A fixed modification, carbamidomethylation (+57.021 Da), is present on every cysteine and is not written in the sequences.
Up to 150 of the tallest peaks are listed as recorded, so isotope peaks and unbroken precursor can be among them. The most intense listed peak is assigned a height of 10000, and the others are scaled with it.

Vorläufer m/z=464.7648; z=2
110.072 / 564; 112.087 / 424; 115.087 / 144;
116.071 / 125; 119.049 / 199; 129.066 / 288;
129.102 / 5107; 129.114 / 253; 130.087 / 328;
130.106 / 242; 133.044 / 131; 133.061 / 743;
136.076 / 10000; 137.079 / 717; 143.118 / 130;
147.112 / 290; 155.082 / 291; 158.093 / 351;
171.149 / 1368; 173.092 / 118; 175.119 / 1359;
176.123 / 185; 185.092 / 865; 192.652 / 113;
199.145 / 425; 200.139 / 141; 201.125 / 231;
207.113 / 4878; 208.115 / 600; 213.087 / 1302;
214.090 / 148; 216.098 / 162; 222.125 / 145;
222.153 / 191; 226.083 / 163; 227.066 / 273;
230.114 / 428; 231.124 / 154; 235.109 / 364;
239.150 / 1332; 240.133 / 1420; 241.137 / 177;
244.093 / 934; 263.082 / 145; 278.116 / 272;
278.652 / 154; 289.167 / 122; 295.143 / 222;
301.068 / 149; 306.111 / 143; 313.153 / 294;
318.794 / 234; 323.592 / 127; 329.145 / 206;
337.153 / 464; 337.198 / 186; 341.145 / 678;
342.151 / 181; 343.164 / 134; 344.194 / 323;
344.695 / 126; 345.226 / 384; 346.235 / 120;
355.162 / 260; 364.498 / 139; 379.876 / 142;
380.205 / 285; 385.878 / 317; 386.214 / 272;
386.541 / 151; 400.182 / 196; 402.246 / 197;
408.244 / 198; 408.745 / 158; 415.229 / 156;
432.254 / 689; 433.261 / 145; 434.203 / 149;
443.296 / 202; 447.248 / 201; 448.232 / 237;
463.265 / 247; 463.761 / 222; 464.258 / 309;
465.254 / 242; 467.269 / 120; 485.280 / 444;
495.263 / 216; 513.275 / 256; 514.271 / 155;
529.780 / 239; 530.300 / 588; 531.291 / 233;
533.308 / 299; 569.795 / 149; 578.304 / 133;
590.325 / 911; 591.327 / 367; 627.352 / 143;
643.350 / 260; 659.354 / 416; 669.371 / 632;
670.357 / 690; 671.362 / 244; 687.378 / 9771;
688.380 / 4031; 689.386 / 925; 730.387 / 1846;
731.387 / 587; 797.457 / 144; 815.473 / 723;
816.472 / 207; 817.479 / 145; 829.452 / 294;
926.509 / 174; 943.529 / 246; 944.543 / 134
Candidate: VVAEQLNR (prob. 90%)
PTMs: none; Monoisotopic mass: 927.5138 Da; Precursor mass error: +1.4 ppm; Bonds covered: 7 of 7; Protein's organism: Oryctolagus cuniculus; Order taken from the database: none
What each peak is: 730.387 y6 | 171.149 a2 | 175.119 y1 | 530.300 y4 | 731.387 y6+i | 199.145 b2 | 112.087 R-NH3 immonium | 659.354 y5 | 158.093 y1-NH3 | 829.452 y7 | 513.275 y4-NH3 | 129.114 R immonium | 402.246 y3 | 176.123 y1+i | 415.229 y7²⁺ | 289.167 y2
Apparently also in the isolation window: AYPDQKPGTSGLR, 3+, precursor 463.91. Ions: 235.109 b2 | 345.226 y3 | 432.254 y4 | 533.308 y5 | 590.325 y6 | 687.378 y7 | 815.473 y8 | 943.529 y9

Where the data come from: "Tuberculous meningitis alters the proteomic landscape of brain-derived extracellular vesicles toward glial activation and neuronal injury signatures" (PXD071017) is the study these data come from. The sample was prepared from Oryctolagus cuniculus. Sample conditions: material: brain-derived extracellular vesicles. Protease for the digest: trypsin. The spectra were recorded on Orbitrap Exploris 240.